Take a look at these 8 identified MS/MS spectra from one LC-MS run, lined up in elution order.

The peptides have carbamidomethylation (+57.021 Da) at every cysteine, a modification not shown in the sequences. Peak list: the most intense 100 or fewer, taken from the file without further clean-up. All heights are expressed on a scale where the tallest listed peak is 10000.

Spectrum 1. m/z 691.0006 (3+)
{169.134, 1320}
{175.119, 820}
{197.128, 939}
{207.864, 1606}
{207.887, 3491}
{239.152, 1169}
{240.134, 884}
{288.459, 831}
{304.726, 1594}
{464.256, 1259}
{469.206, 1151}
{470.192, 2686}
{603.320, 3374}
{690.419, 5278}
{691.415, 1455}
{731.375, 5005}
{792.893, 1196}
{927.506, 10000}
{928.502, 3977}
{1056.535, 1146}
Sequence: QKDDPVANM[+15.9949]EPVQGENKR, probable, 90%
Formula: C84H139N27O32S
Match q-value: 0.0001
Observed mass: 2069.980 Da
Order taken from the database: Q1-D4, P5-M9, P11-V12, G14-K17
Fragment assignments: internal PV-28 at 169.134 | y1 at 175.119 | internal PV at 197.128 | b2-18 at 239.152 | b2-17 at 240.134 | y8(2+) at 464.256 | b4-18 at 469.206 | b4-17 at 470.192 | y5 at 603.320 | y6 at 731.375 | y14(2+) at 792.893 | y8 at 927.506 | y8+i at 928.502 | y9 at 1056.535

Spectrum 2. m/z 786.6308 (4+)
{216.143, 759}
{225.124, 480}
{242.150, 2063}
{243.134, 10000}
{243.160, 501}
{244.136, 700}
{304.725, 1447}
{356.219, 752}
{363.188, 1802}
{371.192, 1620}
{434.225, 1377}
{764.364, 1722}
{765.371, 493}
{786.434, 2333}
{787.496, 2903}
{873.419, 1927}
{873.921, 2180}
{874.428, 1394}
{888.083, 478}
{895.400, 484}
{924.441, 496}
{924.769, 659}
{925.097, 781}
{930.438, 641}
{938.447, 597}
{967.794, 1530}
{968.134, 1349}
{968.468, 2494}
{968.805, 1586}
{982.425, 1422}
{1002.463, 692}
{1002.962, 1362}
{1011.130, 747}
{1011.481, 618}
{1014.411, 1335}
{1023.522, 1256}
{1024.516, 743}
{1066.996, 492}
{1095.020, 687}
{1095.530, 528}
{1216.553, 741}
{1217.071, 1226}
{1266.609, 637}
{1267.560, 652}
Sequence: IEIQEVNEGKEEPGRPAGEVSMGCLASEK, probable, 90%
Formula: C130H215N37O49S2
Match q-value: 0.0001
Observed mass: 3142.494 Da
Order taken from the database: I1-E2, Q4-V6, N7-E8, G9-K10, P13-A17, G18-V20, G23-L25, S27-K29
Fragment assignments: b2-18 at 225.124 | internal IQ at 242.150 | b2 at 243.134 | b2+i at 244.136 | b3 at 356.219 | y3 at 363.188 | internal EIQ at 371.192 | y4 at 434.225 | y7 at 764.364 | y7+i at 765.371 | y17(2+) at 873.419 | y17(2+)+i at 873.921 | y17(2+)+2i at 874.428 | y8 at 895.400 | b8-17 at 938.447 | y27(3+) at 967.794 | y27(3+)+i at 968.134 | y27(3+)+2i at 968.468 | y27(3+)+3i at 968.805 | y9 at 982.425 | y19(2+) at 1002.463 | y19(2+)+i at 1002.962 | y21(2+) at 1095.020 | y21(2+)+i at 1095.530 | y23(2+) at 1216.553 | y12 at 1267.560

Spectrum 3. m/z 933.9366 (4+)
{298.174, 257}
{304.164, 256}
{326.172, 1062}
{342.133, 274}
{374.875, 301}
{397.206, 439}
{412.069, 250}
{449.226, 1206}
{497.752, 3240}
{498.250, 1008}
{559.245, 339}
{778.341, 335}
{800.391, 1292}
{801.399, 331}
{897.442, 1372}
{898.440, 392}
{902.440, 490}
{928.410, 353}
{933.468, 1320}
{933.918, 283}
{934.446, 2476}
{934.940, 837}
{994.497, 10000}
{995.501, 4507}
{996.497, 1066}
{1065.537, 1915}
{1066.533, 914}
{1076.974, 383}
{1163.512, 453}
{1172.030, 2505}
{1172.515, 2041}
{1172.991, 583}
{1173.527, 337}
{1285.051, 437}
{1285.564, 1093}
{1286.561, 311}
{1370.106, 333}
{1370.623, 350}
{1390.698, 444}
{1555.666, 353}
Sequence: SRAEDGGHDTCVAGAAGSGVTTLGDPEVAPPPAAAGEER, probable, 90%
Formula: C152H242N48O60S
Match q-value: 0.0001
Observed mass: 3731.717 Da
Order taken from the database: S1-D5, G6-A16, G17-V20, T21-D25, P26-E27, P32-E37, E38-R39
Fragment assignments: y2 at 304.164 | internal PEV at 326.172 | internal DPE at 342.133 | internal PEVA at 397.206 | y9(2+) at 449.226 | y10(2+) at 497.752 | y10(2+)+i at 498.250 | b5 at 559.245 | b16(2+) at 778.341 | y8 at 800.391 | y8+i at 801.399 | y9 at 897.442 | y9+i at 898.440 | b20(2+) at 928.410 | y10 at 994.497 | y10+i at 995.501 | y10+2i at 996.497 | y11 at 1065.537 | y11+i at 1066.533 | b23-18(2+) at 1076.974 | b25-17(2+) at 1163.512 | b25(2+) at 1172.030 | b27(2+) at 1285.051 | b29(2+) at 1370.106 | y14 at 1390.698 | b16 at 1555.666

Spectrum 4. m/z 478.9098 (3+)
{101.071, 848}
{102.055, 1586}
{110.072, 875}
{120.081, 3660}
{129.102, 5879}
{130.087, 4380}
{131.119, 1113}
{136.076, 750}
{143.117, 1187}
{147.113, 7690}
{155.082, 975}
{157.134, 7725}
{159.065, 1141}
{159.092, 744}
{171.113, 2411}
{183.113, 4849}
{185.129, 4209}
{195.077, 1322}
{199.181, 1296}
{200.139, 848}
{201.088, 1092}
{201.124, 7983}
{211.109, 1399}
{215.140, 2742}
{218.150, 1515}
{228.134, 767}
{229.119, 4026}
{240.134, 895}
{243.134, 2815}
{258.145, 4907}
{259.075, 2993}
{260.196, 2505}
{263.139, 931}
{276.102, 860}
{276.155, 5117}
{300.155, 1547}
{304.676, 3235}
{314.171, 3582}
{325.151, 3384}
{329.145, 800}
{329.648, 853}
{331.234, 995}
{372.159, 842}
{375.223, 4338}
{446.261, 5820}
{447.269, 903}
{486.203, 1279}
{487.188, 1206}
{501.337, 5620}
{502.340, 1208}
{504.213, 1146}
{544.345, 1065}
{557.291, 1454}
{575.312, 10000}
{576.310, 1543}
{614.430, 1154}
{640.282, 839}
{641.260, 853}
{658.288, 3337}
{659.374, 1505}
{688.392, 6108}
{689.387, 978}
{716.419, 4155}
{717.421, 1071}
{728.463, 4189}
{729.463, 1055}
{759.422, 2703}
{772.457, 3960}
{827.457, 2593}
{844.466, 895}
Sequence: QM[+15.9949]LDATALEAVEK, secure, 99%
Formula: C60H103N15O23S
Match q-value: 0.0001
Observed mass: 1433.708 Da
Order taken from the database: Q1-M2, L3-D4, A5-T6
Fragment assignments: a1 at 101.071 | immonium E at 102.055 | y1-18 at 129.102 | y1-17 at 130.087 | y1 at 147.113 | y2-18 at 258.145 | b2-17 at 259.075 | b2 at 276.102 | y2 at 276.155 | internal LDA at 300.155 | internal ALE at 314.171 | b3-17 at 372.159 | y3 at 375.223 | y4 at 446.261 | y4+i at 447.269 | b4-18 at 486.203 | b4-17 at 487.188 | b4 at 504.213 | y5-18 at 557.291 | y5 at 575.312 | y5+i at 576.310 | b6-18 at 658.288 | y6 at 688.392 | y7 at 759.422

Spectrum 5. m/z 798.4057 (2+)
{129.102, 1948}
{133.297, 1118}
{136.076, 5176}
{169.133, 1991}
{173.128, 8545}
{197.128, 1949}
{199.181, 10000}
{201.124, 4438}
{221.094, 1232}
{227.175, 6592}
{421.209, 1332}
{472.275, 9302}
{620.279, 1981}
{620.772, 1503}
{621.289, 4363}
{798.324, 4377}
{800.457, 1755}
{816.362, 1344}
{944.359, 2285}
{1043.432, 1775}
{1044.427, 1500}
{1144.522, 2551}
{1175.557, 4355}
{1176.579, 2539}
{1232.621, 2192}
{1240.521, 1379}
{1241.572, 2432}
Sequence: TVYGVEM[+15.9949]TNLPLDK, probable, 90%
Formula: C70H114N16O24S
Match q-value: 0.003
Observed mass: 1594.797 Da
Order taken from the database: T1-V2, V5-M7, T8-L10, P11-K14
Fragment assignments: y1-18 at 129.102 | immonium Y at 136.076 | a2 at 173.128 | b2 at 201.124 | b4 at 421.209 | y4 at 472.275 | y7 at 800.457 | y11 at 1232.621

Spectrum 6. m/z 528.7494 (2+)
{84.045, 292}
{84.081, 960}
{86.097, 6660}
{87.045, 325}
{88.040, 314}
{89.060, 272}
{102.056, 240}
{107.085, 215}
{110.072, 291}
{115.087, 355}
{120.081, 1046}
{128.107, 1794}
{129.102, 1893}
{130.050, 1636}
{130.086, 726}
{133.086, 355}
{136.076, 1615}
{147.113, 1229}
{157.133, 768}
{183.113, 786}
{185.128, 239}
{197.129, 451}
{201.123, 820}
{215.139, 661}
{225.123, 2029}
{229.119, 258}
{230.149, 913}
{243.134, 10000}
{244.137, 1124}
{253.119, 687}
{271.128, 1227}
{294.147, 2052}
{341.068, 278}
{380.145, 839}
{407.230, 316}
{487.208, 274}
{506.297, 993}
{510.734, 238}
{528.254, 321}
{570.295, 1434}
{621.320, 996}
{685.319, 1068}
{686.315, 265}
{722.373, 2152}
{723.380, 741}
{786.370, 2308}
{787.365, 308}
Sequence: ELEDM[+15.9949]YLK, secure, 99%
Formula: C46H73N9O17S
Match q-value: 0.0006
Observed mass: 1055.484 Da
Order taken from the database: E1-L2, M5-L7
Fragment assignments: immonium E-18 at 84.045 | immonium K-17 at 84.081 | immonium L/I at 86.097 | immonium D at 88.040 | a1 at 102.056 | y1-18 at 129.102 | y1-17 at 130.086 | immonium Y at 136.076 | y1 at 147.113 | a2 at 215.139 | b2-18 at 225.123 | b2 at 243.134 | b2+i at 244.137 | b4 at 487.208 | y4-64 at 506.297 | y4 at 570.295 | y5-64 at 621.320 | y5 at 685.319

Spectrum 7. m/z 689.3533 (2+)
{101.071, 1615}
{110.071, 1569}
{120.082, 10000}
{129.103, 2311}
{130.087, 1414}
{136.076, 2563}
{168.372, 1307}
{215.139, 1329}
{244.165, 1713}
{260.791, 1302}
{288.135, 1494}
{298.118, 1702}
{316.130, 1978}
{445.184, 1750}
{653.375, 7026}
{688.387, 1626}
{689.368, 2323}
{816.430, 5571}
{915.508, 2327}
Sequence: EWFVYPGNPLR, probable, 90%
Formula: C67H92N16O16
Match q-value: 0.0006
Observed mass: 1376.692 Da
Order taken from the database: E1-W2, P6-R11
Fragment assignments: immonium F at 120.082 | immonium Y at 136.076 | a2 at 288.135 | b2-18 at 298.118 | b2 at 316.130 | b3-18 at 445.184 | y6 at 653.375 | y7 at 816.430 | y8 at 915.508

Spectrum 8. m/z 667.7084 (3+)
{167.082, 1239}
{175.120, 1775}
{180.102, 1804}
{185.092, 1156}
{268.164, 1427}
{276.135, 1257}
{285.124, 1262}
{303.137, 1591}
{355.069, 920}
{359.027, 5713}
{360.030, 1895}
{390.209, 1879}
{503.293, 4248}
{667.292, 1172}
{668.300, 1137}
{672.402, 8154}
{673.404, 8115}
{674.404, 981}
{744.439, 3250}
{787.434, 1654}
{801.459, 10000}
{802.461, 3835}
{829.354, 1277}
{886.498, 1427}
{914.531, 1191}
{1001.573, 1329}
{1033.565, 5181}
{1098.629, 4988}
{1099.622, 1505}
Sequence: VSVFQTQLPSLGAGLLQSR, probable, 90%
Formula: C89H149N25O27
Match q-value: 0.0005
Observed mass: 2000.103 Da
Order taken from the database: V1-L8, S10-L11, A13-L15, Q17-S18
Fragment assignments: internal PS-18 at 167.082 | y1 at 175.120 | internal PS at 185.092 | b3-18 at 268.164 | internal FQ at 276.135 | y3 at 390.209 | y4 at 503.293 | y7 at 744.439 | y8 at 801.459 | y8+i at 802.461 | y10 at 1001.573 | y11 at 1098.629

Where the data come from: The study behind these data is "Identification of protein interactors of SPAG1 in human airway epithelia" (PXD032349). Sample: Homo sapiens. Proteins were subjected to digestion with trypsin. Instrument: Q Exactive HF, HCD.